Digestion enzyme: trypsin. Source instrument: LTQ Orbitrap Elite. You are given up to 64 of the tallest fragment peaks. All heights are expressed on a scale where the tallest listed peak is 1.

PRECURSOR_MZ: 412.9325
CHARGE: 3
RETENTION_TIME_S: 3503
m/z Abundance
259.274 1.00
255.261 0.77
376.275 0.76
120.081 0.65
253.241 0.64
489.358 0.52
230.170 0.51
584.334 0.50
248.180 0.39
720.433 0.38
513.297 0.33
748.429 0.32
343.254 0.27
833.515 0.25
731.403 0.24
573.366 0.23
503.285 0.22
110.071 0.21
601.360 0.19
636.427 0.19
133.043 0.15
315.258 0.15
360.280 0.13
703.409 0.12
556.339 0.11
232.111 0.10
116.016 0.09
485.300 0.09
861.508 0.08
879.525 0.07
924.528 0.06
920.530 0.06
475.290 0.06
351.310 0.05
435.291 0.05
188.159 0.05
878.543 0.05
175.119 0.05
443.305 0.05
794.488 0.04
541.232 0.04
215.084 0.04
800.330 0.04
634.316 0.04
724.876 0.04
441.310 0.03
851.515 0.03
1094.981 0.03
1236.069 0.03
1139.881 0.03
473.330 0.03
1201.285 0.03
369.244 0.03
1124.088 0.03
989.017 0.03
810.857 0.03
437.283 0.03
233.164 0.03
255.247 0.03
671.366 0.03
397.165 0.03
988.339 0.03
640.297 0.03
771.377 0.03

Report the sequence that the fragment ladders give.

Precursor m/z 412.9325 at 3+ works out to 1235.776 Da neutral mass.

Start at 19.018 (water plus a proton) and follow the y series from the C-terminus:
y1 376.275: +357.257 = K(+229.16)
y2 489.358: +113.083 = L/I
y3 636.427: +147.069 = F
y5 794.488: +158.061 = a gap consistent with A + S, or G + T
y6 851.515: +57.027 = G
From the last y ion up to MH+: 385.27 = R with the terminal +229.16

b series, N-terminal residue first, counted from a proton (1.007):
b? 601.360: +600.353 = a gap of unknown composition
b? 748.429: +147.069 = F
b? 861.508: +113.079 = L/I
Interval from the last b ion to the full peptide (MH+ less H2O): 357.26 = K(+229.16)

What the steps support is [+229.1629]-RG<158.061>FLK[+229.1629]; they leave the rest open. I and L are not distinguished.

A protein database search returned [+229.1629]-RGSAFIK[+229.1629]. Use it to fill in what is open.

- SA: calculated 158.069, observed 158.061
Calculated mass 1235.776 Da; observed 1235.776 Da.

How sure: near certain
Peak annotations: Imm-F (120.081), intact tag (230.170), y1 (376.275), y2 (489.358), b3-NH3 (513.297), a4 (573.366), b4-NH3 (584.334), b4 (601.360), y3 (636.427), a5 (720.433), b5-NH3 (731.403), b5 (748.429), y5 (794.488), a6 (833.515), y6 (851.515), b6 (861.508)